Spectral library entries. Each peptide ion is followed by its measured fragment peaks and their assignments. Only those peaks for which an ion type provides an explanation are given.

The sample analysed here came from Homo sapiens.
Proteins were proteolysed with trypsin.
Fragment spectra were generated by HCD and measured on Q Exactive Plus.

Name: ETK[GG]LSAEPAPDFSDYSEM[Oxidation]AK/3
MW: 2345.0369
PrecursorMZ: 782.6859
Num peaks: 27
169.097 22 int(PA)
213.087 100 b2-H2O
218.148 12 y2
227.103 16 int(EP)
365.186 17 y3
437.218 13 b7^2+
455.225 16 b3-H2O
562.213 15 int(PDFSD)
568.307 19 b4-H2O
581.259 30 y5
621.274 21 y11-CH4SO^2+
653.270 98 y11^2+
744.319 30 y6
795.354 14 y7-CH4SO
855.425 23 b7-H2O
859.360 36 y7
873.434 27 b7
882.390 24 y8-CH4SO
946.386 50 y8
1023.507 18 b9-H2O
1029.456 14 y9-CH4SO
1041.528 28 b9
1093.448 38 y9
1144.483 20 y10-CH4SO
1208.478 36 y10
1241.539 48 y11-CH4SO
1305.532 67 y11
Certainty: 0.99